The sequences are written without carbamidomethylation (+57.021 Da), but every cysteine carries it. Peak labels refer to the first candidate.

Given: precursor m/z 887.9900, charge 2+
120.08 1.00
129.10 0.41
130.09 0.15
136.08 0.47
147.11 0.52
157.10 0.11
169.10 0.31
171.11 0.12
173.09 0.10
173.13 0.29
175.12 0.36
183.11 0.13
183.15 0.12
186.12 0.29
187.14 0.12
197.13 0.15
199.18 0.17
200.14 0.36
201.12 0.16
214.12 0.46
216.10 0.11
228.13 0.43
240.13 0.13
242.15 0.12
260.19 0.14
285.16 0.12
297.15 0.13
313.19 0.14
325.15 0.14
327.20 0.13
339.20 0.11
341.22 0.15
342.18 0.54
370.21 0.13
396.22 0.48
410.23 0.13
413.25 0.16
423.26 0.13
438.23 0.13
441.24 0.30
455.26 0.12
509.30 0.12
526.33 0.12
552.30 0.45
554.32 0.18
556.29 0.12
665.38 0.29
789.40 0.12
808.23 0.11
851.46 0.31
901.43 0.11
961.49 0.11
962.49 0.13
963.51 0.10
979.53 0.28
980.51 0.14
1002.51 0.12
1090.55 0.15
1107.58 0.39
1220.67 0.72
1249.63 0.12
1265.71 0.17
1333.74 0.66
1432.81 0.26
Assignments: y_1+ +K at 147.11; y_2+ +I at 260.19; y_3+ +Y at 423.26; y_4+ +E at 552.30; y_5+ +I at 665.38; y_6+ +W at 851.46; y_7+ +Q at 979.53; y_8+ +Q at 1107.58; y_9+ +L at 1220.67; y_10+ +L at 1333.74; y_11+ +V at 1432.81; b_3+ +GGV at 214.12; b_4+ +Q at 342.18; b_5+ +V at 441.24; b_6+ +L at 554.32; y_1-H2O+ at 129.10; y_1-NH3+ at 130.09; y_7-NH3+ at 962.49; y_8-NH3+ at 1090.55; b_4-NH3+ at 325.15; a_3+ at 186.12; a_5+ at 413.25; a_6+ at 526.33; internal GV at 157.10; internal VQ-CO at 200.14; internal VQ at 228.13; internal LQ at 242.15; internal GVQ at 285.16; internal VQV at 327.20; internal QVL at 341.22; internal LQQ at 370.21; Y immonium at 136.08
Candidate: GGVQVLLQQWIEYIK selected as M+1, 0.90
Modifications: none
Chemical formula: C84H132N20O22
Source protein: Cullin-4B (CUL4B, Q13620)
Protein positions: 485-499
Residues the ladder does not order: G1-V3

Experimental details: The sample comes from Homo sapiens. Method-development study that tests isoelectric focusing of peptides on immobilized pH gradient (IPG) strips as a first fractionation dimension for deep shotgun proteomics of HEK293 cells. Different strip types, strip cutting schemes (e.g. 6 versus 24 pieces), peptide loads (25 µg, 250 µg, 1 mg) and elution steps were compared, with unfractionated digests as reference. Sample details: run type: fraction series; strain: HEK293; material: cells; dose: 1 mg peptide; fraction: 03. Protease for the digest: trypsin. Fragmentation mode: HCD.